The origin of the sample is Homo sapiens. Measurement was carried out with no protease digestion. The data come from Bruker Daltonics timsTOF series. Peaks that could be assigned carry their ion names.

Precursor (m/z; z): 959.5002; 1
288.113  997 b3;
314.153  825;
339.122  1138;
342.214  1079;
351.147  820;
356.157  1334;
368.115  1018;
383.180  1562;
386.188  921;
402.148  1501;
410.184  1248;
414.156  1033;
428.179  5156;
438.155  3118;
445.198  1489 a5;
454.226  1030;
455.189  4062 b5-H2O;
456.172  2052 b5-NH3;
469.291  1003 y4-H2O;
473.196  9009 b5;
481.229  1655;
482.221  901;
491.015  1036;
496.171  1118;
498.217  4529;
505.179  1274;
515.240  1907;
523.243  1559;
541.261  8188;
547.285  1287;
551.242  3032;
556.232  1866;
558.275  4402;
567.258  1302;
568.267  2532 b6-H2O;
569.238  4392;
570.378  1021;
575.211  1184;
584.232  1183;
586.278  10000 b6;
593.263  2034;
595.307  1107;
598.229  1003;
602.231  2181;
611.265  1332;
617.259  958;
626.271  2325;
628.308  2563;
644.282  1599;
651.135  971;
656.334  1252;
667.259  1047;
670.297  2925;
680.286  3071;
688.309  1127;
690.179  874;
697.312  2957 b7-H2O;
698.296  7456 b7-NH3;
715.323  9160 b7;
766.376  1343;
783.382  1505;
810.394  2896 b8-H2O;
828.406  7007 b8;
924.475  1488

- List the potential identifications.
  SEANALELL
Reliability: 0.98
Not ruled out: none close

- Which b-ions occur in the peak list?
  b3, b5, b6, b7 and b8.

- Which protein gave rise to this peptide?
  Telomere-associated protein RIF1 (RIF1, Q5UIP0), residues 93 to 101.

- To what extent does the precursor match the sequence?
  Error -4.4 ppm vs. calculated m/z 959.5044.

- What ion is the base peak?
  The ion at m/z 586.278 is b6, corresponding to the first 6 residues (SEANAL), charge 1+.